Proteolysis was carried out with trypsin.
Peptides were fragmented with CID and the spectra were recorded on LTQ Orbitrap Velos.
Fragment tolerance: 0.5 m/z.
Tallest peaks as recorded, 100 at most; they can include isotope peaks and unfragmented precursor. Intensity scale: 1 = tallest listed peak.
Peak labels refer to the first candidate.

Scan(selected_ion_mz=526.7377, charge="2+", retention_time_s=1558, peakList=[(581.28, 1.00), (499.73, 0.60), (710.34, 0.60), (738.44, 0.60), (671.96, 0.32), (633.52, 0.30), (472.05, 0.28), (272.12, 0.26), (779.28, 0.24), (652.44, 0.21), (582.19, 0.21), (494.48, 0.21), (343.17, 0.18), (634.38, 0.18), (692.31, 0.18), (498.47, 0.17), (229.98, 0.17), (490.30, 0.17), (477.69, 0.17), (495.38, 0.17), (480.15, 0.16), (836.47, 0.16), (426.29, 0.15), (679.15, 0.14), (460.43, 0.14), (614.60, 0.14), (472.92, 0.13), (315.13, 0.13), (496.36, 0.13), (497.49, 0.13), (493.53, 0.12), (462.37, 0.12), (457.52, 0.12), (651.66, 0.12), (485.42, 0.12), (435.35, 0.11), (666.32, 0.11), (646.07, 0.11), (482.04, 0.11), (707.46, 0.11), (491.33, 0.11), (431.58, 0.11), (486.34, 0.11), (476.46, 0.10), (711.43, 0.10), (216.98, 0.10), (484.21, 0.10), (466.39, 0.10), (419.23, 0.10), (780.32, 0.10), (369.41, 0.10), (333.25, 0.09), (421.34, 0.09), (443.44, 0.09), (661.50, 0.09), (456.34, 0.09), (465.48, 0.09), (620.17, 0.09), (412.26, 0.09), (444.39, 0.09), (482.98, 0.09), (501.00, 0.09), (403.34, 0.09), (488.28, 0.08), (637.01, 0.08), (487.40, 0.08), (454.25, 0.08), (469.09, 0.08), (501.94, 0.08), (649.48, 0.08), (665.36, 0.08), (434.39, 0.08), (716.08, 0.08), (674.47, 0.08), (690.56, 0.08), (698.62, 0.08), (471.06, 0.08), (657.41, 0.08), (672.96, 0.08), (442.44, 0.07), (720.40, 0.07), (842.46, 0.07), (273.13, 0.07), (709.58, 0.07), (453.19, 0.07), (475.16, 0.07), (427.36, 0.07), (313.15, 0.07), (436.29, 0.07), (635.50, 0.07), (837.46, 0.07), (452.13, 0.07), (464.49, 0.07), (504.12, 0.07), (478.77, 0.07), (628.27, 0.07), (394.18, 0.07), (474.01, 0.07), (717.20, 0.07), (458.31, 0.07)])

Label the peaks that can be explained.
y3 +TGR 333.25
y4 +M(ox) 480.15
y5 +T 581.28
y6 +E 710.34
b3 +DGG 229.98
b4 +L 343.17
b5 +E 472.05
b7 +TM(ox) 720.40
b5-18 454.25
a4 or y3-18 315.13
y5 iso1 582.19
y6 iso1 711.43

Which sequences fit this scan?
DGGLETM(ox)TGR (confident)

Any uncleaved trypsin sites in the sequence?
No, none.